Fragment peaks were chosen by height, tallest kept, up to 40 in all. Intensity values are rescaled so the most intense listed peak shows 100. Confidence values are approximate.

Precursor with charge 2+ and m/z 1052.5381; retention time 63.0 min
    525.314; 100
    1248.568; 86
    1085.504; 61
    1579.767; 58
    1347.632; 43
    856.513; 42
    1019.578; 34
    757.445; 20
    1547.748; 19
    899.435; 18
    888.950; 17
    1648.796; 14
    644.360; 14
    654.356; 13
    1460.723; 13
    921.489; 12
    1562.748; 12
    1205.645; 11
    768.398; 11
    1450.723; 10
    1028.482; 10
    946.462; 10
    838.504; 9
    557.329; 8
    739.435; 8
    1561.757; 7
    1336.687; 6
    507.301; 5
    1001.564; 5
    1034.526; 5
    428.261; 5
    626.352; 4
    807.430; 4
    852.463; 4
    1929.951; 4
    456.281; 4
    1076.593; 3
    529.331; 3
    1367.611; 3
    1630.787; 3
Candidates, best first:
* VIDKTSLVYGQ(deam)MNEPPGVR (0.99)
Calculated mass: 2103.0670 Da; Mass error: -2.6 ppm
Identified fragments: 428.261 = y4, 456.281 = b4, 525.314 = y5, 529.331 = a5, 557.329 = b5, 626.352 = b6-H2O, 644.360 = b6, 654.356 = y6, 739.435 = b7-H2O, 757.445 = b7, 768.398 = y7, 838.504 = b8-H2O, 856.513 = b8, 888.950 = y16++, 899.435 = y8, 946.462 = y17++, 1001.564 = b9-H2O, 1019.578 = b9, 1028.482 = y9, 1076.593 = b10, 1085.504 = y10, 1205.645 = b11, 1248.568 = y11, 1336.687 = b12, 1347.632 = y12, 1450.723 = b13, 1460.723 = y13, 1547.748 = y14, 1561.757 = b14-H2O, 1562.748 = b14-NH3, 1579.767 = b14, 1630.787 = y15-H2O, 1648.796 = y15, 1929.951 = b18

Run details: Conditions of this sample: organism: acid mine drainage microbial community; material: biofilm; time: time point 0; setting: laboratory bioreactor, 40 °C, aerobic. Digestion: trypsin. How were the spectra acquired? On LTQ Orbitrap Velos, using CID.